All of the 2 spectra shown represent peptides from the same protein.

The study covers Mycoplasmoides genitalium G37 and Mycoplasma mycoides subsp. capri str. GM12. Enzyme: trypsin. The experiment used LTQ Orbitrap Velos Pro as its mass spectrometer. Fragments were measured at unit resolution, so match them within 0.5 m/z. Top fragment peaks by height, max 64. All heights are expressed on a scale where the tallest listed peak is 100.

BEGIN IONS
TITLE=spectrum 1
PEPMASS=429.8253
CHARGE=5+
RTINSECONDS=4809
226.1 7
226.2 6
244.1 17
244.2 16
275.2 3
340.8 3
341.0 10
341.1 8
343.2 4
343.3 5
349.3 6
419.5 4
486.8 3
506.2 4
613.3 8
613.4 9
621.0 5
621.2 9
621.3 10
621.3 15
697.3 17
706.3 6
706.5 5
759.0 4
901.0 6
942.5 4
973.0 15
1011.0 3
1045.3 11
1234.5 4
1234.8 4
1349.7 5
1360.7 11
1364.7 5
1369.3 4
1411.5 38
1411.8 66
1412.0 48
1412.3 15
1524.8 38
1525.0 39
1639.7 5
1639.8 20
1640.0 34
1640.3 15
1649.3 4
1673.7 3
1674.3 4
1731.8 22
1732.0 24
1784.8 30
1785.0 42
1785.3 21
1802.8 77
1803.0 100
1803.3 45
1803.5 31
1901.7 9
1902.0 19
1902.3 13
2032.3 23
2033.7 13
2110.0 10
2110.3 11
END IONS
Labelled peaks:
343.3  y3
697.3  y7
349.3  y7^2+
1411.8  y13
1525.0  y14
1640.0  y15
506.2  b4
621.3  b5
1349.7  b11
1732.0  b15
1803.0  b16
244.1  b2 or y2
1901.7  b17 or y17
Top candidate: DKFDDIDIHIHVPEGAVPK
Estimated confidence: almost certain, 99%

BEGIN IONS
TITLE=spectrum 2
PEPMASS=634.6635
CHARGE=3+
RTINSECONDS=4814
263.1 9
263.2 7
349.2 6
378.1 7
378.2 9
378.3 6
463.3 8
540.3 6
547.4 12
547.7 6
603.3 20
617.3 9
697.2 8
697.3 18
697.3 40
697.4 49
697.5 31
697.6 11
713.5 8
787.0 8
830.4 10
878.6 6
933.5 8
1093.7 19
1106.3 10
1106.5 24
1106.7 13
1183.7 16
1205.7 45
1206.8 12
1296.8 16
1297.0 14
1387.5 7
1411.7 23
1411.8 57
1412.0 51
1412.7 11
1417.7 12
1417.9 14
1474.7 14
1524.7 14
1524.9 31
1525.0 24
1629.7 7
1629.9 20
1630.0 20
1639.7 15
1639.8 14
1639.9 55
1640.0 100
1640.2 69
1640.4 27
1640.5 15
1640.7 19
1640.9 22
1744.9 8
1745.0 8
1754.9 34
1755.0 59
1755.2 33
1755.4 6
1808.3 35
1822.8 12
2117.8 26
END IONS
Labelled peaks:
697.4  y7
349.2  y7^2+
933.5  y9
1183.7  y11
1296.8  y12
1411.8  y13
1524.9  y14
1640.0  y15
547.4  y15^3+
1755.0  y16
263.1  b2
378.2  b3
1106.5  b9
1205.7  b10
603.3  b10^2+
1640.9  b15-H2O
463.3  a4
1206.8  b10 13C
Top candidate: FDDIDIHIHVPEGAVPK
Estimated confidence: almost certain, 99%

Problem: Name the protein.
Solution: Lon protease (lon, Q6MTF4, Mycoplasma mycoides).

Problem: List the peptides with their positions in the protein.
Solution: DKFDDIDIHIHVPEGAVPK (677-695), FDDIDIHIHVPEGAVPK (679-695).

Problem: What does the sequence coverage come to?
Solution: 2% coverage, from 19 of 796 residues.